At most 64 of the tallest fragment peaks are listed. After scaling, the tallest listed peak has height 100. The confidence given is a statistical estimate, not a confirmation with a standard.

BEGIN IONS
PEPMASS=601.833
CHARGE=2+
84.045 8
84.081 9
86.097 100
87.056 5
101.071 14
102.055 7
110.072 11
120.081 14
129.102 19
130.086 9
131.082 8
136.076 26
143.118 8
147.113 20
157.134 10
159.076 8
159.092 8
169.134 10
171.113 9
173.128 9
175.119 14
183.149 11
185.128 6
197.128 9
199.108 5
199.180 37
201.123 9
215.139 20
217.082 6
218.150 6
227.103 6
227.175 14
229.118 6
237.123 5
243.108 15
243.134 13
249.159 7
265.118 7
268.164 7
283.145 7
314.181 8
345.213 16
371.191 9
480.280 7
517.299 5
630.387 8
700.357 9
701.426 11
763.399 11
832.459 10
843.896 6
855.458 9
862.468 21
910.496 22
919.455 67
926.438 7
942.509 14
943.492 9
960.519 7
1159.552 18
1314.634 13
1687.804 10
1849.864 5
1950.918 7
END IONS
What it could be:
1. LEQMALDIAAK (prob. 90%)
Intensity explained: 37%; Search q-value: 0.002; Measured neutral mass: 1201.651 Da
Peak identities:
m/z 84.045: immonium E-H2O
m/z 84.081: immonium K-NH3
m/z 86.097: immonium L/I
m/z 101.071: immonium Q
m/z 102.055: immonium E
m/z 129.102: y1-H2O
m/z 130.086: y1-NH3
m/z 147.113: y1
m/z 201.123: y2-NH3
m/z 215.139: a2
m/z 218.150: y2
m/z 243.134: b2
m/z 371.191: b3
m/z 517.299: y5
m/z 630.387: y6
m/z 701.426: y7
m/z 832.459: y8
m/z 942.509: y9-H2O
m/z 943.492: y9-NH3
m/z 960.519: y9

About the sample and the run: Sample species: Arabidopsis thaliana. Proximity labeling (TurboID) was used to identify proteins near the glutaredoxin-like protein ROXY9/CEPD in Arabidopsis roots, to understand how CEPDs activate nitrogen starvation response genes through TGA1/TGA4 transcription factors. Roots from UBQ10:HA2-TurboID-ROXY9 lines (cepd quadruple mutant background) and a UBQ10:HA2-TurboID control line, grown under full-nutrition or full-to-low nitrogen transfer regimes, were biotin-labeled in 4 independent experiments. Recorded for this sample: strain: Col-0; material: root; treatment: biotin 150 µM, 1 h; extract: streptavidin pull-down of biotinylated proteins. The enzyme used for digestion was trypsin. MS/MS acquired on Q Exactive HF. Multiply charged fragments may be listed at their singly charged m/z, since the data were charge-deconvoluted.